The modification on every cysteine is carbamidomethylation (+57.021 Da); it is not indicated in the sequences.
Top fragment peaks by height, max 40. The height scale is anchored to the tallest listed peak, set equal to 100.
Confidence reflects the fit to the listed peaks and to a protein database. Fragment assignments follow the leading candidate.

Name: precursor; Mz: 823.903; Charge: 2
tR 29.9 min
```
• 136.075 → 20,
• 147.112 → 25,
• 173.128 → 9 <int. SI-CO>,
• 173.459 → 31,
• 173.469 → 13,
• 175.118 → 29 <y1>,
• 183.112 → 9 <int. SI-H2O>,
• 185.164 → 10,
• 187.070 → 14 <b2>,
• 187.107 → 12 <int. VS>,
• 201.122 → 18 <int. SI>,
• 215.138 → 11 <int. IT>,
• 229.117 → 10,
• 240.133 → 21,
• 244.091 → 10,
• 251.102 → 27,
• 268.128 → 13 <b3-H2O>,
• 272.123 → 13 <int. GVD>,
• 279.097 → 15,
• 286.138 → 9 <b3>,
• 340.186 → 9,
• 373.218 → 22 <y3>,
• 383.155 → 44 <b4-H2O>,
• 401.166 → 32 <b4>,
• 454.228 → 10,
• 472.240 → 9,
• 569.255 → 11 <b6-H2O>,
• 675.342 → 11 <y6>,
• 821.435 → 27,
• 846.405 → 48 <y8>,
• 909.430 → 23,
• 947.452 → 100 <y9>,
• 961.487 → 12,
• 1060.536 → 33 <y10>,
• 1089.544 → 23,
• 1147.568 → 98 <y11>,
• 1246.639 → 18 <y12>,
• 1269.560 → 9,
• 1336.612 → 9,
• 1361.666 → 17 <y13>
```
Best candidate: EGVDVSITGNSTNPTR
Match probability: 0.99
Mods: none; Monoisotopic mass: 1645.7907 Da; Intensity explained: 65%; Backbone bonds with an ion: 10 of 15

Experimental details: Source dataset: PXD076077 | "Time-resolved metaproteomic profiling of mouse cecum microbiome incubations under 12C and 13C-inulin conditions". Proteolysis was carried out with trypsin. These are HCD spectra acquired on Orbitrap Fusion.